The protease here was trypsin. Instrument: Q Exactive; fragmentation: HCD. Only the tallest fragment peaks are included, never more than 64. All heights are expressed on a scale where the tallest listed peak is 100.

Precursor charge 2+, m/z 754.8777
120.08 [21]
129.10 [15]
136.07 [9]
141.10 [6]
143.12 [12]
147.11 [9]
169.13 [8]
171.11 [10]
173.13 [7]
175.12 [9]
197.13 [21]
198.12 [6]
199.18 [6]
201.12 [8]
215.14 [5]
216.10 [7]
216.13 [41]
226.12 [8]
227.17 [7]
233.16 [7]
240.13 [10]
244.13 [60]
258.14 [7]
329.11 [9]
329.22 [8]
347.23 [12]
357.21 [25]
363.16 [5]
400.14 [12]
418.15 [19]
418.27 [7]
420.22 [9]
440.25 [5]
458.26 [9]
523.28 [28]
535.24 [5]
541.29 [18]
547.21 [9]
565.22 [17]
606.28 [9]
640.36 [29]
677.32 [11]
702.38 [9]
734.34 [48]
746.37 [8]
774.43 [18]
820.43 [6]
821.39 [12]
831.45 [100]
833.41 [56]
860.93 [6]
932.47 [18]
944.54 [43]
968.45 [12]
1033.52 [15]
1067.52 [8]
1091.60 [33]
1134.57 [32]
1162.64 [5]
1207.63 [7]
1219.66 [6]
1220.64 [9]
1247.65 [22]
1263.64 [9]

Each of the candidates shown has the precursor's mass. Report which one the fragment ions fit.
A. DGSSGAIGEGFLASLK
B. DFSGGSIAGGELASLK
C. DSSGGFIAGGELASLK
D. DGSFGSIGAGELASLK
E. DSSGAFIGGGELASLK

DSSGAFIGGGELASLK, candidate E. The matched b and y ions number 4 for A, 4 for B, 6 for C, 3 for D and 11 for E.

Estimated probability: 0.99
Marked peaks:
- 831.45: y_9
- 944.54: y_10
- 1091.60: y_11
- 120.08: imm. F
- 418.15: b_5
- 774.43: y_8
- 565.22: b_6
- 129.10: y_1-H2O
- 347.23: y_3
- 400.14: b_5-H2O
- 147.11: y_1
- 547.21: b_6-H2O
- 329.11: b_4-H2O
- 329.22: y_3-H2O
- 418.27: y_4
- 1219.66: y_13
- 1162.64: y_12
- 363.16: internal-SGAF